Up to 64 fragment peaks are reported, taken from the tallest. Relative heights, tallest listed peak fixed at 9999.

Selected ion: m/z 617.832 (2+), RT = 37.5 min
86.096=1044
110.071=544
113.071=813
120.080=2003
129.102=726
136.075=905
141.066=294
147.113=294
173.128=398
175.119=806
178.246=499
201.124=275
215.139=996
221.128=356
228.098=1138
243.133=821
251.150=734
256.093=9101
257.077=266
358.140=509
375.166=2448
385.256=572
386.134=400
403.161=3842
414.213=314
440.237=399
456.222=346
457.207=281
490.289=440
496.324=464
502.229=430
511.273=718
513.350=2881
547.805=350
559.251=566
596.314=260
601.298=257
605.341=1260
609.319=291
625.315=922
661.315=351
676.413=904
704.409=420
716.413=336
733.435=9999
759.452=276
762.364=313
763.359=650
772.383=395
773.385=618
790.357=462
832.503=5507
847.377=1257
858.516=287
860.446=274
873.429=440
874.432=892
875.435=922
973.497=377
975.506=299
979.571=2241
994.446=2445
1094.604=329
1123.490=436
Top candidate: (+26.02)-NDFVGYPLRK - 90%
PTMs: an acetaldehyde adduct on the N-terminus | Calculated monoisotopic mass: 1233.6506 Da | Explained intensity: 68% | Bond coverage: 7 of 9 | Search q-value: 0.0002 | Neutral mass: 1233.649 Da | Stretches of unproven order: P7-R9
Labelled peaks: Imm-L/I 86.096 | a1+ 113.071 | Imm-F 120.080 | y1-H2O+ 129.102 | Imm-Y 136.075 | b1+ 141.066 | y1+ 147.113 | a2+ 228.098 | b2+ 256.093 | a3+ 375.166 | b3-NH3+ 386.134 | b3+ 403.161 | y8++ 490.289 | y4-NH3+ 496.324 | b4+ 502.229 | y4+ 513.350 | y9++ 547.805 | b5+ 559.251 | prec-NH3++ 609.319 | y5+ 676.413 | y6-NH3+ 716.413 | y6+ 733.435 | y7+ 832.503 | y8+ 979.571 | y9+ 1094.604

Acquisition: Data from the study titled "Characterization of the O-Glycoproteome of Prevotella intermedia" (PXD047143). The sample comes from Prevotella intermedia ATCC 25611 = DSM 20706. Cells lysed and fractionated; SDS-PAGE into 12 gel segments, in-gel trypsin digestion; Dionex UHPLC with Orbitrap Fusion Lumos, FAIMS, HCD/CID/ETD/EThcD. The sample: strain: ATCC 25611. The peptides come from proteins digested with trypsin. Spectra from Orbitrap Fusion Lumos.